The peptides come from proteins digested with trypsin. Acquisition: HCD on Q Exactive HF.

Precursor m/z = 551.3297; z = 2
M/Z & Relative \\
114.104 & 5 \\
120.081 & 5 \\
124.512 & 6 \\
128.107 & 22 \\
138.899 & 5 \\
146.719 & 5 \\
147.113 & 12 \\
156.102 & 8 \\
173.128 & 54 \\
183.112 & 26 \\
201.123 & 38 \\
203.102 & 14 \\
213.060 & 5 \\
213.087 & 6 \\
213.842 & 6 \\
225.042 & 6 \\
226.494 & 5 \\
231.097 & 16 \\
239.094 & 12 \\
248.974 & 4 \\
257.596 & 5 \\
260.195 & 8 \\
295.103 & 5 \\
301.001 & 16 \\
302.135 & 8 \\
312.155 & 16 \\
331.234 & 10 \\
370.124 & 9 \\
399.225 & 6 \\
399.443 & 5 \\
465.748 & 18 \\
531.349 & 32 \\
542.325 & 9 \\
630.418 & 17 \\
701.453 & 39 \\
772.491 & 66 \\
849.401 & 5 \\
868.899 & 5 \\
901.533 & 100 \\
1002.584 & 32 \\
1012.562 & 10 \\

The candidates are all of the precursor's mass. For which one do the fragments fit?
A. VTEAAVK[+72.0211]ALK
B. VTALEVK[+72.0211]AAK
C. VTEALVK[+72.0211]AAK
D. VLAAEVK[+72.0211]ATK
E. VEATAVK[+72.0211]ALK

Option A.

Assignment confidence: very likely, 90%
Matched peaks: y_1 at 147.113 | y_2 at 260.195 | y_3 at 331.234 | y_4 at 531.349 | y_5 at 630.418 | y_6 at 701.453 | y_7 at 772.491 | y_8 at 901.533 | y_9 at 1002.584 | b_2 at 201.123 | b_2-18 at 183.112 | b_3-18 at 312.155 | a_2 at 173.128 | parent-18^2 at 542.325 | internal-TE-28 at 203.102 | internal-TE-18 at 213.087 | internal-TE at 231.097 | internal-TEA at 302.135